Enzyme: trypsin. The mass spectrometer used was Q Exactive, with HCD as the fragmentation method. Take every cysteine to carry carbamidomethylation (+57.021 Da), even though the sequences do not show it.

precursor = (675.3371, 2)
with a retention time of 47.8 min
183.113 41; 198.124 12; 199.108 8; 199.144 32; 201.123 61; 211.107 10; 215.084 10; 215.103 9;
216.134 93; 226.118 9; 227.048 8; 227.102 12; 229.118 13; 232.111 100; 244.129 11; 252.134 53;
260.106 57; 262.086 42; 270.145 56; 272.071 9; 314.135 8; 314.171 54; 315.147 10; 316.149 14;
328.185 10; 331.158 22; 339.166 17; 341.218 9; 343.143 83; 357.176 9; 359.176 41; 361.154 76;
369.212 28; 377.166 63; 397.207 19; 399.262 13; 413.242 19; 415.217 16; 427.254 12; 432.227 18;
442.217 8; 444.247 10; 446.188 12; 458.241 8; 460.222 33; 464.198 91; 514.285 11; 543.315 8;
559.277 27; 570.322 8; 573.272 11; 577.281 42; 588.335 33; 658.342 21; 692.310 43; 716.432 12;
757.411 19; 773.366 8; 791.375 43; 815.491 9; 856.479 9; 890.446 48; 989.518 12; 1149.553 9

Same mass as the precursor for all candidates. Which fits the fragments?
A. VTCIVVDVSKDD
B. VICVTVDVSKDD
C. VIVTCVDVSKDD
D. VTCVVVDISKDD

VTCVVVDISKDD, choice D. Counting the matched b and y ions gives 6 for A, 2 for B, 2 for C and 11 for D.

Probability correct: 0.99
Identified fragments: 183.11: b2-H2O+ | 198.12: int(SK-H2O) | 199.14: int(VV) | 201.12: b2+ | 215.10: int(VD) | 216.13: int(SK) | 229.12: int(DI) | 232.11: int(CV-CO) | 244.13: int(KD) | 260.11: int(CV) | 262.09: int(TC) | 314.17: int(VVD) | 316.15: int(DIS) | 328.19: int(VDI) | 343.14: b3-H2O+ | 359.18: int(CVV) | 361.15: b3+ | 377.17: y3+ | 413.24: int(VVVD) | 415.22: int(VDIS) | 427.25: int(VVDI) | 432.23: a4+ | 444.25: int(DISK) | 446.19: y4-H2O+ | 458.24: int(CVVV) | 460.22: b4+ | 464.20: y4+ | 559.28: y5-H2O+ | 577.28: y5+ | 692.31: y6+ | 773.37: y7-H2O+ | 791.38: y7+ | 890.45: y8+ | 989.52: y9+ | 1149.55: y10+